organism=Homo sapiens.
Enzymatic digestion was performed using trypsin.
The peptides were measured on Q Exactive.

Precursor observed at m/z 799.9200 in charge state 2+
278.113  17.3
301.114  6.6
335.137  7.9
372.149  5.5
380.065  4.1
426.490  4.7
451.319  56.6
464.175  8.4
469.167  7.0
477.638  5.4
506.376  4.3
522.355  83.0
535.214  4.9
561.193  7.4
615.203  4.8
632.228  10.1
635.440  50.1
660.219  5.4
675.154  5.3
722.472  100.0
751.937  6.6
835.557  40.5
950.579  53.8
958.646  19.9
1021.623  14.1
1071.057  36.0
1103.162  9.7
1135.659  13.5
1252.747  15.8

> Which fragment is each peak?
- 722.472: y4
- 522.355: y2
- 451.319: y1
- 950.579: y6
- 635.440: y3
- 835.557: y5
- 278.113: b2
- 1021.623: y7
- 1135.659: y8
- 632.228: b6-17
- 464.175: b4
- 335.137: b3
- 561.193: b5-17
- 301.114: int GEN
- 372.149: int GENA

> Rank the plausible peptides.
NYGENADLSLAK[TMTpro], 99%

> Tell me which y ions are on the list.
y1, y2, y3, y4, y5, y6, y7 and y8.

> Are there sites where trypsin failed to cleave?
It has none.

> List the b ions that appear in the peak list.
b2, b3 and b4.

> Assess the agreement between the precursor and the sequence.
Using the theoretical m/z of 799.9209, one obtains an error of -1.1 ppm.